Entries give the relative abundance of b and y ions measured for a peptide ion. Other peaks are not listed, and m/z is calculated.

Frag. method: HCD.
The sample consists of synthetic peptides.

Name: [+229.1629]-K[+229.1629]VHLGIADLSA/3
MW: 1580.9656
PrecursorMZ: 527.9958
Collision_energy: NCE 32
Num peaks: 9
177.087 300 y2
412.281 130 b3++
468.823 110 b4++
497.334 220 b5++
553.876 140 b6++
589.395 100 b7++
646.908 999 b8++
703.450 100 b9++
746.966 10 b10++

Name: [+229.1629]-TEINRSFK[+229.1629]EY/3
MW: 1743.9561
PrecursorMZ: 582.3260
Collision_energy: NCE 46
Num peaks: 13
182.081 50 y1
331.218 220 b1
422.248 50 b5++
460.260 999 b2
465.764 10 b6++
573.345 350 b3
643.359 70 y8++
668.382 190 y3
687.387 210 b4
707.880 20 y9++
815.450 120 y4
902.482 180 y5
1077.589 110 b7

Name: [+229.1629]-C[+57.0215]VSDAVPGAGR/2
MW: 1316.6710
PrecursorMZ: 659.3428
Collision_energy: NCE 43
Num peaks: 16
175.119 430 y1
232.140 70 y2
303.178 60 y3
360.199 40 y4
390.201 549 b1
457.252 529 y5
489.269 130 b2
556.320 80 y6
576.301 70 b3
627.357 859 y7
691.328 999 b4
742.384 60 y8
762.365 579 b5
829.416 110 y9
861.434 160 b6
928.485 100 y10

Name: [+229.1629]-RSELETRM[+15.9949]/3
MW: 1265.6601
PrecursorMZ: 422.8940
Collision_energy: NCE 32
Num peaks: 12
166.053 260 y1
193.639 150 b1++
237.155 70 b2++
301.677 450 b3++
358.219 160 b4++
422.740 999 b5++
473.264 330 b6++
551.314 170 b7++
552.245 150 y4
602.346 110 b3
665.329 120 y5
844.473 70 b5

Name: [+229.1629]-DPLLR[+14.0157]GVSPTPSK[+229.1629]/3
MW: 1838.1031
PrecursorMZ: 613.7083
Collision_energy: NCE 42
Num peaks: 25
280.684 180 y3++
331.208 50 y4++
345.197 999 b1
376.276 240 y1
379.734 10 y5++
419.771 50 b5++
423.250 10 y6++
442.250 80 b2
448.282 40 b6++
463.308 190 y2
497.816 20 b7++
541.332 70 b8++
555.334 280 b3
560.361 769 y3
642.896 10 y10++
661.408 110 y4
668.418 180 b4
732.425 20 b12++
747.964 490 y12++
758.461 180 y5
845.493 100 y6
944.561 20 y7
1001.583 50 y8
1081.657 10 b8
1279.757 20 b10

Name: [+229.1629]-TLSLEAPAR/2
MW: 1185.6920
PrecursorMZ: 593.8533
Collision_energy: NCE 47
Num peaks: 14
175.119 999 y1
246.156 50 y2
331.218 490 b1
343.209 230 y3
414.246 659 y4
444.302 350 b2
531.334 759 b3
543.289 50 y5
644.418 340 b4
656.373 50 y6
743.405 130 y7
773.461 519 b5
844.498 100 b6
856.489 60 y8

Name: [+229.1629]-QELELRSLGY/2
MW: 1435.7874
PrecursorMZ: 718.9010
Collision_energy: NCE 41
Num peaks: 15
182.081 160 y1
239.103 120 y2
358.229 270 b1
487.271 559 b2
499.795 110 b6++
543.311 40 b7++
595.320 80 y5
600.355 460 b3
628.364 30 b9++
708.404 450 y6
729.398 999 b4
837.446 80 y7
842.482 260 b5
950.531 190 y8
1079.573 180 y9

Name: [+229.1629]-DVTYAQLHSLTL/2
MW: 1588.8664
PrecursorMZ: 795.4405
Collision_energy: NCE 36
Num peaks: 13
233.150 60 y2
345.197 150 b1
444.266 100 b2
545.313 170 b3
570.325 100 y5
579.311 300 b8++
622.827 579 b9++
679.369 50 b10++
708.377 400 b4
729.893 50 b11++
779.414 420 b5
907.472 999 b6
1020.556 659 b7

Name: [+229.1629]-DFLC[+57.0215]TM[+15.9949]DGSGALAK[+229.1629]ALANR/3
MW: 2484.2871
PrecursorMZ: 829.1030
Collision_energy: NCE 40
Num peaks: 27
175.119 500 y1
289.162 90 y2
345.197 979 b1
360.199 180 y3
451.293 50 y6++
473.283 120 y4
486.811 90 y7++
492.266 919 b2
543.353 80 y8++
544.320 250 y5
578.872 70 y9++
605.350 999 b3
607.383 210 y10++
650.899 80 y11++
679.409 789 y12++
736.923 90 y13++
810.440 10 y14++
866.428 250 b5
901.578 110 y6
940.980 20 y16++
972.615 230 y7
1085.699 120 y8
1156.736 40 y9
1213.758 110 y10
1300.790 70 y11
1357.811 160 y12
1472.838 60 y13

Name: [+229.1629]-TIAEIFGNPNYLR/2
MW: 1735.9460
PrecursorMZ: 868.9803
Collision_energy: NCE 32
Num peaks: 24
175.119 609 y1
288.203 90 y2
331.218 999 b1
444.302 679 b2
451.266 80 y3
515.339 490 b3
565.309 20 y4
644.382 899 b4
662.362 330 y5
757.466 579 b5
776.405 80 y6
833.426 310 y7
904.534 240 b6
961.556 170 b7
980.495 380 y8
1075.599 400 b8
1093.579 280 y9
1172.651 10 b9
1222.621 200 y10
1286.694 40 b10
1293.659 370 y11
1406.743 240 y12
1449.758 40 b11
1562.842 60 b12